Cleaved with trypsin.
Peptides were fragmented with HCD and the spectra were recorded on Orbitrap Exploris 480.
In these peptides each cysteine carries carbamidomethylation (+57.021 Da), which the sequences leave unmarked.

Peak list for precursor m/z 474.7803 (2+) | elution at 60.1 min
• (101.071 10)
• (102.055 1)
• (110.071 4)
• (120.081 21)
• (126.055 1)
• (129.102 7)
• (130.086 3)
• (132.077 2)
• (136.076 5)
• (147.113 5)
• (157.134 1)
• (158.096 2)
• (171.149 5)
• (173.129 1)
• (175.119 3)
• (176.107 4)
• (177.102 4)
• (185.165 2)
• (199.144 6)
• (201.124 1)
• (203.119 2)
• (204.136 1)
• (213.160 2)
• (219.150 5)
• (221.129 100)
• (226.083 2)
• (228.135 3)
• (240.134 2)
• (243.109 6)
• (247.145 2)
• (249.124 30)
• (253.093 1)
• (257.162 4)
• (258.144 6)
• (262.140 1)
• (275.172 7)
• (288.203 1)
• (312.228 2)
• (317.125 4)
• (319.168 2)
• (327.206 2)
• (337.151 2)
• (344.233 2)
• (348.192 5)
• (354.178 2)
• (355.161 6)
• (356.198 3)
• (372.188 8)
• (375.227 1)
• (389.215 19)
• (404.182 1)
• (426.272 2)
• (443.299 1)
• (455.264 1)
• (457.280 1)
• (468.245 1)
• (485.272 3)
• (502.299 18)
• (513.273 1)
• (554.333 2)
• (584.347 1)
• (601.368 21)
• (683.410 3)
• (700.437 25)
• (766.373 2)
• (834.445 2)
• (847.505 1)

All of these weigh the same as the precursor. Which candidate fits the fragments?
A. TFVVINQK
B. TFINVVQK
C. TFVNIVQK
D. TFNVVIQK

The answer is A. b and y ions with a match: 9 for A, 5 for B, 7 for C and 5 for D.

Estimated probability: 0.99
Explained peaks: 147.113 is y(1) +K; 275.172 is y(2) +Q; 389.215 is y(3) +N; 502.299 is y(4) +I; 601.368 is y(5) +V; 700.437 is y(6) +V; 847.505 is y(7) +F; 249.124 is b(2) +TF; 348.192 is b(3) +V; 129.102 is y(1)-H2O; 130.086 is y(1)-NH3; 257.162 is y(2)-H2O; 258.144 is y(2)-NH3; 372.188 is y(3)-NH3; 485.272 is y(4)-NH3; 584.347 is y(5)-NH3; 683.410 is y(6)-NH3; 221.129 is a(2); 171.149 is internal VV-CO; 185.165 is internal VI-CO; 199.144 is internal VV; 213.160 is internal VI; 219.150 is internal FV-CO; 228.135 is internal IN; 243.109 is internal NQ; 247.145 is internal FV; 312.228 is internal VVI; 327.206 is internal VIN; 426.272 is internal VVIN; 455.264 is internal VINQ; 101.071 is Imm-Q; 120.081 is Imm-F